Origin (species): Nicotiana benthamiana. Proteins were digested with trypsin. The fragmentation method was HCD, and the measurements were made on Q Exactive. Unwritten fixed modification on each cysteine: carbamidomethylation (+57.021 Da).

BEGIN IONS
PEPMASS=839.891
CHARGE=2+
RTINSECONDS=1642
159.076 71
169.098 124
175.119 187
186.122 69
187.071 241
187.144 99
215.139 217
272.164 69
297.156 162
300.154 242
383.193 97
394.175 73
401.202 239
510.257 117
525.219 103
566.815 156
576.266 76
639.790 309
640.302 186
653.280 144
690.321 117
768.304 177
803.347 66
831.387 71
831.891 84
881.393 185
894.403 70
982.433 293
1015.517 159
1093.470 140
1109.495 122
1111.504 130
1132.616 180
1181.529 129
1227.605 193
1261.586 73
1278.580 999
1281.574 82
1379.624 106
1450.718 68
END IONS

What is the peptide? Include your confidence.
GELTPAQTLDQMCSK
Est. probability: 0.99

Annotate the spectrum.
| m/z | ion |
|---|---|
| 159.076 | a2 |
| 169.098 | int(PA) |
| 187.071 | b2 |
| 187.144 | int(LT-CO) |
| 215.139 | int(LT) |
| 272.164 | a3 |
| 297.156 | int(PAQ) |
| 300.154 | b3 |
| 383.193 | b4-H2O |
| 394.175 | y3 |
| 401.202 | b4 |
| 525.219 | y4 |
| 639.790 | y11++ |
| 653.280 | y5 |
| 690.321 | y12++ |
| 768.304 | y6 |
| 831.387 | parent-NH3++ |
| 831.891 | parent-NH3++ iso1 |
| 881.393 | y7 |
| 982.433 | y8 |
| 1093.470 | y9-NH3 |
| 1181.529 | y10 |
| 1278.580 | y11 |
| 1379.624 | y12 |

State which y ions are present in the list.
y3, y4, y5, y6, y7, y8, y10, y11 and y12.

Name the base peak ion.
m/z 1278.580 is labelled y11, which refers to the last 11 residues (PAQTLDQMCSK), charge 1+.

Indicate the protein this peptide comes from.
Calcium sensing receptor, chloroplastic (LOC104214141, A0A1U7V6R3, Nicotiana sylvestris), residues 229 to 243 (other genes whose proteins hold it: 3).